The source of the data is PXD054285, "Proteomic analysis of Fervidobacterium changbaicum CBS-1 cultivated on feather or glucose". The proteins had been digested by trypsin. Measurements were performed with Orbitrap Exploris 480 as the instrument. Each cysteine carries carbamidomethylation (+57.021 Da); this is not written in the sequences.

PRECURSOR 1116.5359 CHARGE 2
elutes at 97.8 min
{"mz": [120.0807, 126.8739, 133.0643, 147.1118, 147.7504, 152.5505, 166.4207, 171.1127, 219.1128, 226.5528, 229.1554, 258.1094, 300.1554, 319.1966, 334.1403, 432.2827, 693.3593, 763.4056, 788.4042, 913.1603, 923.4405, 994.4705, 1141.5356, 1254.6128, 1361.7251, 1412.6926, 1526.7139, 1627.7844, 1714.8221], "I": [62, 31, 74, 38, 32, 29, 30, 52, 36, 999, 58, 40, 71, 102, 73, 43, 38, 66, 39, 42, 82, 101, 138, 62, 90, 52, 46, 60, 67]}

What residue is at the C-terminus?
K (lysine).

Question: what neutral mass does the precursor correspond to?
2231.057 Da, obtained as 2 × (m/z − 1.00728).

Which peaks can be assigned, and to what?
m/z 120.0807: immonium F
m/z 147.1118: y1
m/z 171.1127: b2
m/z 300.1554: b3
m/z 319.1966: y3
m/z 334.1403: int GEF
m/z 432.2827: y4
m/z 763.4056: y7
m/z 923.4405: y8
m/z 994.4705: y9
m/z 1141.5356: y10
m/z 1254.6128: y11
m/z 1412.6926: y13
m/z 1526.7139: y14
m/z 1627.7844: y15
m/z 1714.8221: y16

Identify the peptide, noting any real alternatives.
LGEFASTNGTLFACAMEITAK 0.99

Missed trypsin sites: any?
Missed sites: 0.

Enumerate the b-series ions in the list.
b2 and b3.

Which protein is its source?
Amidohydrolase (CBS1_01165, A0ABX5QUK1), residues 155 to 175.